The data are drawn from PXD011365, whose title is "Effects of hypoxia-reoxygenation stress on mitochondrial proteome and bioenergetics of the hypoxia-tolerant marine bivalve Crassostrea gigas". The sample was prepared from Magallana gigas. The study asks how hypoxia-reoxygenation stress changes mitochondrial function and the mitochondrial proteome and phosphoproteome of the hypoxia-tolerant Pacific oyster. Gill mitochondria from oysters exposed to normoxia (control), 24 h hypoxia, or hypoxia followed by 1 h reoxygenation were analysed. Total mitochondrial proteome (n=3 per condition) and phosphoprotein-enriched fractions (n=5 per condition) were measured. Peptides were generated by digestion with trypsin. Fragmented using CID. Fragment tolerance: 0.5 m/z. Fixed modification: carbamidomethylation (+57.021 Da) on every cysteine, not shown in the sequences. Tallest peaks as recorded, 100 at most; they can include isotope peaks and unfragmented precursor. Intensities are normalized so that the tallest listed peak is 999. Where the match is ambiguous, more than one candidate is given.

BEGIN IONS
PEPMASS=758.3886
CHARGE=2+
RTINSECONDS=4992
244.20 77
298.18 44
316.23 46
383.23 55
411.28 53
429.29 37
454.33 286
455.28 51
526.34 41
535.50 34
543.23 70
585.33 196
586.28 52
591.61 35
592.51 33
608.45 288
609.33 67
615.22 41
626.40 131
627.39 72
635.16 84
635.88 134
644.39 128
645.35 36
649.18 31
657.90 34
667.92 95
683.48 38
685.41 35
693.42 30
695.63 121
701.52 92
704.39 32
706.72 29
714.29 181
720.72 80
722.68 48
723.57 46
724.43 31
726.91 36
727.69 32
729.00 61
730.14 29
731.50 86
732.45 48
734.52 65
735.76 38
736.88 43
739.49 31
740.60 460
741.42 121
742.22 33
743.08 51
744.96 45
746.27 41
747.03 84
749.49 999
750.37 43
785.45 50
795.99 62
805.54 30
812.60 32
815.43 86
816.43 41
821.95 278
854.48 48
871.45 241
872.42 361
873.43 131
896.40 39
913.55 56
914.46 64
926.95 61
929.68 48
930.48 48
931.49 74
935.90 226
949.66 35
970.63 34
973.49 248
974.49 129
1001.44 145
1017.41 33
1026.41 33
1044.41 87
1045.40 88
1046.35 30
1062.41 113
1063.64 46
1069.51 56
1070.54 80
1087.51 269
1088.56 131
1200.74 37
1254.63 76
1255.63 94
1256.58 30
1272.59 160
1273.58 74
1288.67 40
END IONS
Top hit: LDSLNTGTEMPLPK
Estimated probability: 0.99
Alternative assignments: none found
Calculated monoisotopic mass: 1514.7650 Da | Share of listed intensity explained: 52% | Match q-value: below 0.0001 | Order taken from the database: L1-S3, P11-L12, P13-K14
Peaks accounted for:
244.20 → y2 +PK
454.33 → y4 +PL
585.33 → y5 +M
714.29 → y6 +E
815.43 → y7 +T
872.42 → y8 +G
973.49 → y9 +T
1087.51 → y10 +N
316.23 → b3 +LDS
429.29 → b4 +L
543.23 → b5 +N
644.39 → b6 +T
931.49 → b9 +GTE
1062.41 → b10 +M
1272.59 → b12 +PL
854.48 → y8-H2O
1069.51 → y10-H2O
1070.54 → y10-NH3
298.18 → b3-H2O
411.28 → b4-H2O
626.40 → b6-H2O
914.46 → b9-NH3
1044.41 → b10-H2O
1045.40 → b10-NH3
1254.63 → b12-H2O
1255.63 → b12-NH3
749.49 → precursor-H2O++
455.28 → y4 isotope
586.28 → y5 isotope
645.35 → b6 isotope
816.43 → y7 isotope
873.43 → y8 isotope
974.49 → y9 isotope
1046.35 → b10-NH3 isotope
1088.56 → y10 isotope
1256.58 → b12-NH3 isotope
1273.58 → b12 isotope